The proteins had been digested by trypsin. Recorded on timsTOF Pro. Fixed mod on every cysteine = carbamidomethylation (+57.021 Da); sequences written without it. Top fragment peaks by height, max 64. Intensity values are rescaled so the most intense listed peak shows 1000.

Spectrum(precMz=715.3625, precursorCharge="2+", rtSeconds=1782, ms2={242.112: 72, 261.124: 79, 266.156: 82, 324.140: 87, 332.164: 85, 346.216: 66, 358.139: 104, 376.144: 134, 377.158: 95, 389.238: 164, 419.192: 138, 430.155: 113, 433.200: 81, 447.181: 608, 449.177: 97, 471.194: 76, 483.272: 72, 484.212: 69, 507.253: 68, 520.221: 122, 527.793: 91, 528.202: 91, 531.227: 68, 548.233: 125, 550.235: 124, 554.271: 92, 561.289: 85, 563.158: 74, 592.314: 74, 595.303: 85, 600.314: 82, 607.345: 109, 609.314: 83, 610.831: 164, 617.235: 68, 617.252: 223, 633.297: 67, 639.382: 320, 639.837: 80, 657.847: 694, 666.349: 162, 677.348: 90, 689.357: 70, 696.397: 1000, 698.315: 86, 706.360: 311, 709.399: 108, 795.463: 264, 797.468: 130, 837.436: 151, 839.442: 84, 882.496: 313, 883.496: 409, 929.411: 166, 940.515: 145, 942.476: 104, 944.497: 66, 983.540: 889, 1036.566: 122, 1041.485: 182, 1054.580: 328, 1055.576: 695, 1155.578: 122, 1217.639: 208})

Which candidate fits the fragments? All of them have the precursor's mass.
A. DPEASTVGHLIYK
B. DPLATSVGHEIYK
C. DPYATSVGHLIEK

C = DPYATSVGHLIEK. Matched b and y ion counts: 2 for A, 3 for B and 14 for C.

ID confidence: 0.99
Matched peaks:
696.397: y6+
983.540: y9+
657.847: y12++
447.181: b4+
1054.580: y10+
639.382: y5+
882.496: y8+
706.360: precursor-H2O++
795.463: y7+
617.252: b6-H2O+
1217.639: y11+
1041.485: b10+
389.238: y3+
376.144: b3+
548.233: b5+
1036.566: y10-H2O+
358.139: b3-H2O+
527.793: y10++
609.314: y11++
600.314: y11-H2O++
433.200: internal-PYAT
483.272: y9-H2O++
633.297: b12-H2O++